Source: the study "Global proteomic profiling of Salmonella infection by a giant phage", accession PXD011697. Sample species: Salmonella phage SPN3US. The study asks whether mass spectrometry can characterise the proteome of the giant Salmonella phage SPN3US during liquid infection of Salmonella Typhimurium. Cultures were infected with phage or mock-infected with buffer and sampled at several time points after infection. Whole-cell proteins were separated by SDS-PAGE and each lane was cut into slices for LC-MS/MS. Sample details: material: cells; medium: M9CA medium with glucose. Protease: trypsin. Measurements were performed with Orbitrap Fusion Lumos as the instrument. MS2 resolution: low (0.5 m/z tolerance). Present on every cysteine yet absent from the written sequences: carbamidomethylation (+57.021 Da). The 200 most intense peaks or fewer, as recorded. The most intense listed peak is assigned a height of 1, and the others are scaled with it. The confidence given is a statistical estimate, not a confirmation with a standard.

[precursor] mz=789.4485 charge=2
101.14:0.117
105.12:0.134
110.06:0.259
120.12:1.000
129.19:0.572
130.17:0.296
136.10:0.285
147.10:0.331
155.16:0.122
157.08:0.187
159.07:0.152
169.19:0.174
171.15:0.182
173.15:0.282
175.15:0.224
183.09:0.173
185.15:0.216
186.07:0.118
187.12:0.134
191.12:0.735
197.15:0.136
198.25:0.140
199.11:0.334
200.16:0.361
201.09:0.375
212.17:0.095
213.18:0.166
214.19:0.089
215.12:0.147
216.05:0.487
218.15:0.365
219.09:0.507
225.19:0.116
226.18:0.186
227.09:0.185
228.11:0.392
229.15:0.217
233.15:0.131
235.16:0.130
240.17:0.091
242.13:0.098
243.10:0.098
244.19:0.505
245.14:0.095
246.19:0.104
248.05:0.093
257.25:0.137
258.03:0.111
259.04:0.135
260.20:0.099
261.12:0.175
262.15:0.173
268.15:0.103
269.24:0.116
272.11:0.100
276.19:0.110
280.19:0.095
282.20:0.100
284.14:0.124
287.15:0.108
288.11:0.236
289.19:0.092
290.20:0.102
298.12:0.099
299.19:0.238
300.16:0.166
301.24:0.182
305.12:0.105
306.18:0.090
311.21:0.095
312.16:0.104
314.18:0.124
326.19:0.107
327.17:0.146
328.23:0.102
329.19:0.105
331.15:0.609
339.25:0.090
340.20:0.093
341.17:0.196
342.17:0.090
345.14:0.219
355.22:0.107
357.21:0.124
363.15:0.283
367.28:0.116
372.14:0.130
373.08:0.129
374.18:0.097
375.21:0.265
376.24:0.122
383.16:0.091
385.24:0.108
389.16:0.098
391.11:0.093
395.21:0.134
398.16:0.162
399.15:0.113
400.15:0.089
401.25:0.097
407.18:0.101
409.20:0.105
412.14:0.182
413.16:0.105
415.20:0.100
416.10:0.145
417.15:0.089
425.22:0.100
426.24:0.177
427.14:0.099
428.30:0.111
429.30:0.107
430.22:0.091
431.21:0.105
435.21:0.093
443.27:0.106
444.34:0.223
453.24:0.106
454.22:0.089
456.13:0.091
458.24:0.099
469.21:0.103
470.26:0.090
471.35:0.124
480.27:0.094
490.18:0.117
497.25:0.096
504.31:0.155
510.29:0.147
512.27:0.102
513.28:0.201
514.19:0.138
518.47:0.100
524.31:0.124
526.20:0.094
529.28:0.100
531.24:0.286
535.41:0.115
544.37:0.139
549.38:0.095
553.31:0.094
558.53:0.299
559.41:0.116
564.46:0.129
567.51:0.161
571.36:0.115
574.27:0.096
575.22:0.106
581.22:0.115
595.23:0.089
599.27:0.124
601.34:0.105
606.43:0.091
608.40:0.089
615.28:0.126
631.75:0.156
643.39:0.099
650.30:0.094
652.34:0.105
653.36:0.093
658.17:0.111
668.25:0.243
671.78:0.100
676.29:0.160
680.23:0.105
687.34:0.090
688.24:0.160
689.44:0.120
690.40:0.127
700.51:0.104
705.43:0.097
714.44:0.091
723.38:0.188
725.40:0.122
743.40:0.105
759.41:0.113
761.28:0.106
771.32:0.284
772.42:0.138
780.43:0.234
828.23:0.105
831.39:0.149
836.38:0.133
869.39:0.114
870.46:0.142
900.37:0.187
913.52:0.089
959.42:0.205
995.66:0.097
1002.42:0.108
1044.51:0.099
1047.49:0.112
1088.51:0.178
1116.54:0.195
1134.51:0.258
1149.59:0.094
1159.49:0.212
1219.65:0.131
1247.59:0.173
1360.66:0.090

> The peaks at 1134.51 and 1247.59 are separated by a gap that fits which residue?
Measured gap 113.08 versus residue mass 113.08: a match to leucine or isoleucine (L/I).

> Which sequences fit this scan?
{"LSDREVSLFSILAK": "98%"}

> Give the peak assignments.
imm F	120.12
y1-H2O+	129.19
y1+	147.10
a2+	173.15
b2-H2O+	183.09
y2-H2O+	200.16
b2+	201.09
y2+	218.15
a3+	288.11
b3-H2O+	298.12
y3-NH3+	314.18
y3+	331.15
y4-H2O+	426.24
y4+	444.34
y5+	531.24
b5+	601.34
precursor-H2O++	780.43
b8+	900.37
b9+	1047.49
b10-H2O+	1116.54
b10+	1134.51
b11+	1247.59
b12+	1360.66